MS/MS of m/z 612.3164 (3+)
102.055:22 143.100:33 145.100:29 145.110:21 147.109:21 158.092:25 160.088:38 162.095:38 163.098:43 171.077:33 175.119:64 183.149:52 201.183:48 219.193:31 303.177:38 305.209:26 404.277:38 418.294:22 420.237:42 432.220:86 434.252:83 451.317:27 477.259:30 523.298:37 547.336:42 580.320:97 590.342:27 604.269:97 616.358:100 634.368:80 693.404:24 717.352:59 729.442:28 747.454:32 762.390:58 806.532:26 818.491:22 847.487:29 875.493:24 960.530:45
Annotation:
102.055 → E immonium
158.092 → y1-NH3
175.119 → y1
303.177 → y3
432.220 → y4
434.252 → b1
547.336 → b2
604.269 → y6
616.358 → b3-H2O
634.368 → b3
717.352 → y7
729.442 → b4-H2O
747.454 → b4
818.491 → b5
Proposed sequence: (itraq8)-ELSLAGNELGDEGAR (99%)
Error: -5.5 ppm; From protein: Ribonuclease inhibitor (RNH1, P13489); Position in protein: 288-302; Measured neutral mass: 1833.927 Da

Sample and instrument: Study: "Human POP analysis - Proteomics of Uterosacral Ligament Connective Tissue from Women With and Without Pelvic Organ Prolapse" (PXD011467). The sample analysed here came from Homo sapiens. The study looks for proteins that differ in uterosacral ligament connective tissue between women with pelvic organ prolapse and control women. Tissue from four prolapse patients and four controls was labelled with iTRAQ, and the labelled samples were pooled and analysed together; candidates were checked by western blot. The sample: material: uterosacral ligament connective tissue. Proteolytic enzyme: trypsin. MS/MS acquired on Q Exactive.